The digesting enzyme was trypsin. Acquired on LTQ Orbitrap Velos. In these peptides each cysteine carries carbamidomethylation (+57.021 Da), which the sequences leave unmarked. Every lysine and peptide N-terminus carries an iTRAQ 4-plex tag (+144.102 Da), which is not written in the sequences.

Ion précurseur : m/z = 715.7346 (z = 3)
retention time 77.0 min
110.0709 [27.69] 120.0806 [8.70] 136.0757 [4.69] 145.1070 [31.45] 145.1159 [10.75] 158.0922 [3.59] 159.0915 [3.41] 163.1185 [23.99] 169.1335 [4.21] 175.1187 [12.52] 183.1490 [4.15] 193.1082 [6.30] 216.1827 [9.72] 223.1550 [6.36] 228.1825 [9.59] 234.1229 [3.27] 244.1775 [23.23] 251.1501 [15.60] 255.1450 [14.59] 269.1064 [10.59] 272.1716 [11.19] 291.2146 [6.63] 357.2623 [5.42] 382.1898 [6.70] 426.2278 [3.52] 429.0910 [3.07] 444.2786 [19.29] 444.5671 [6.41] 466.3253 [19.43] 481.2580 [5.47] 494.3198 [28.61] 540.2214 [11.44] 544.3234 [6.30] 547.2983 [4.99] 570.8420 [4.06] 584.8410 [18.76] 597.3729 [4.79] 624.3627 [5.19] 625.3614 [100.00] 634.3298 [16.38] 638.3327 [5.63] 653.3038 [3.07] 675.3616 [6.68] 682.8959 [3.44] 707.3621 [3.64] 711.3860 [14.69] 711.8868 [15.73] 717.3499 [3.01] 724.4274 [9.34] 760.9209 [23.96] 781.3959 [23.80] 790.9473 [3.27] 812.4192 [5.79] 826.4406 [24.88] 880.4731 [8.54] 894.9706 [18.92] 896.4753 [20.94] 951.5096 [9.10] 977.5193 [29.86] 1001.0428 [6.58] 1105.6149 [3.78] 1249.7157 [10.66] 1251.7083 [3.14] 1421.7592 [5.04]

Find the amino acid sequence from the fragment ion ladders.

Precursor neutral mass is 2144.182 Da (m/z 715.7346, charge state 3+).

Stepping through the y ions from the C-terminus, beginning from water plus a proton (19.018):
y1 175.1187: +156.1009 = R
y2 272.1716: +97.0529 = P
y4 547.2983: +275.1267 = a gap that fits F + Q (order open)
y5 634.3298: +87.0315 = S
y6 781.3959: +147.0661 = F
y7 880.4731: +99.0772 = V
y8 977.5193: +97.0462 = P
y9 1249.7157: +272.1964 = K(+144.10)
y11 1421.7592: +172.0435 = a gap that fits D + G (order open)
Delta mass, final y ion to intact peptide (MH+): 723.43 = a stretch that the mass alone does not identify

From the N-terminus, the b series, with one proton (1.007) as its origin:
b1 244.1775: +243.1702 = V with the terminal +144.10
b2 357.2623: +113.0848 = L/I
b3 494.3198: +137.0575 = H
b4 625.3614: +131.0416 = M
b5 724.4274: +99.0660 = V
b7 896.4753: +172.0479 = a gap that fits D + G (order open)

The steps fix VLHMV{172.0479}KPVFS{275.1267}PR, where a mass stands for residues that they leave open. I and L are not distinguished.

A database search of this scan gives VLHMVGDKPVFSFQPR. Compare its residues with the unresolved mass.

172.0479 = GD (calculated 172.048)
275.1267 = FQ (calculated 275.127)
Whole peptide: calculated 2144.181 Da, measured 2144.182.

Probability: 99%
Marked peaks: {"110.0709": "imm(H)", "120.0806": "imm(F)", "158.0922": "y1-NH3", "175.1187": "y1", "216.1827": "a1", "223.1550": "LH-CO internal", "244.1775": "b1", "251.1501": "LH internal", "255.1450": "y2-NH3", "269.1064": "HM internal", "272.1716": "y2", "357.2623": "b2", "382.1898": "LHM internal", "466.3253": "a3", "481.2580": "LHMV internal", "494.3198": "b3", "544.3234": "VGDK internal", "547.2983": "y4", "584.8410": "b8++", "624.3627": "b9-H2O++", "625.3614": "b4", "634.3298": "y5", "682.8959": "b10++", "711.3860": "y11++", "711.8868": "y11++ isotope", "724.4274": "b5", "760.9209": "y12++", "781.3959": "y6", "790.9473": "b12-H2O++", "826.4406": "y13++", "880.4731": "y7", "894.9706": "y14++", "896.4753": "b7", "951.5096": "y15++", "977.5193": "y8", "1249.7157": "y9", "1421.7592": "y11"}